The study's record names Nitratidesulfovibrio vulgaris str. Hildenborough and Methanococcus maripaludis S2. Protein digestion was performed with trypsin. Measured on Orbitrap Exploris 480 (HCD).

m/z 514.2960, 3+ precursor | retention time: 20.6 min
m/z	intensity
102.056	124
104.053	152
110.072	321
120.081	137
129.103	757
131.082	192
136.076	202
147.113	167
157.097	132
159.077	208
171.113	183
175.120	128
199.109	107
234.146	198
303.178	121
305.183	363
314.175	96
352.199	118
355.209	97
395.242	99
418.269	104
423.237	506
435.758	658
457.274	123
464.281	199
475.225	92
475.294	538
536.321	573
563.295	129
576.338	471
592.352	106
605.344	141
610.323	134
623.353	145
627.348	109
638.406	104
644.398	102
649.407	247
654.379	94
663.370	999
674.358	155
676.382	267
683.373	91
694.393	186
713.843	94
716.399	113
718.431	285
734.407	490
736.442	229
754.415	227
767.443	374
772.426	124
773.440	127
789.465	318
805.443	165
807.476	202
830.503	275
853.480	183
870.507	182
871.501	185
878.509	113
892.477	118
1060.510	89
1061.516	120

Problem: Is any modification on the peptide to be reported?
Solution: The answer is no.

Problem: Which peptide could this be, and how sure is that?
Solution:
1. ITHAILSAASTGIASK: 0.99

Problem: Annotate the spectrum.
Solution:
- 110.072: immonium H
- 129.103: y1-H2O
- 131.082: int. SA-CO
- 147.113: y1
- 159.077: int. SA
- 171.113: int. GI
- 234.146: y2
- 305.183: y3
- 352.199: b3
- 395.242: a4
- 418.269: y4
- 423.237: b4
- 475.294: y5
- 536.321: b5
- 576.338: y6
- 649.407: b6
- 663.370: y7
- 716.399: y8-H2O
- 718.431: b7-H2O
- 734.407: y8
- 736.442: b7
- 789.465: b8-H2O
- 805.443: y9
- 807.476: b8
- 878.509: b9
- 892.477: y10

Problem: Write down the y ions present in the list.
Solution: y1, y2, y3, y4, y5, y6, y7, y8, y9 and y10.